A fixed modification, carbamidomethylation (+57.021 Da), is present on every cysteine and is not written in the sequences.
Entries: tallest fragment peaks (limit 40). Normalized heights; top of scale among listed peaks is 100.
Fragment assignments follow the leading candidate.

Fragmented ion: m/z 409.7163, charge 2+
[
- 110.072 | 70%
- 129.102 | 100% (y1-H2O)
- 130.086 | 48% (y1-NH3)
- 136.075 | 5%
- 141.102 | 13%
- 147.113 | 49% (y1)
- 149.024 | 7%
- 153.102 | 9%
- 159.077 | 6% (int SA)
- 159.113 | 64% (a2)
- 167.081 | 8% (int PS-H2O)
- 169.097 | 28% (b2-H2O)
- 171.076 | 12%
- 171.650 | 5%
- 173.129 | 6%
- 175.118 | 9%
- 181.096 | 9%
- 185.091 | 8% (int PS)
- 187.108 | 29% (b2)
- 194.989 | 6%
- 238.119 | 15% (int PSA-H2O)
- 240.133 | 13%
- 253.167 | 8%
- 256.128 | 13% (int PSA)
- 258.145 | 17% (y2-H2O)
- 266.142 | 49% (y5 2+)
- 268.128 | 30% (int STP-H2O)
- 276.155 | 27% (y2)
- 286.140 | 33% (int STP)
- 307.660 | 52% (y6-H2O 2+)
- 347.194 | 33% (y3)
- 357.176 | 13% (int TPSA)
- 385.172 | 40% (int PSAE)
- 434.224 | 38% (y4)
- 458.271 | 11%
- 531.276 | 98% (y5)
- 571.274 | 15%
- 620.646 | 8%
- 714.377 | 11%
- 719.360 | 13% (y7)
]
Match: VSTPSAEK (0.99)
PTMs: none; Precursor mass error: -0.1 ppm; Backbone bonds with an ion: 7 of 7; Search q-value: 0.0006

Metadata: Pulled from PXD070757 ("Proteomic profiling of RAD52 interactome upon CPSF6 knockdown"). The sample material stems from Homo sapiens. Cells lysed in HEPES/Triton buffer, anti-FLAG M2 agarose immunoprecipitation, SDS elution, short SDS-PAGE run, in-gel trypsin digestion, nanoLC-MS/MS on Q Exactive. The protease here was trypsin. Instrument used: Q Exactive. Fragmentation used: HCD.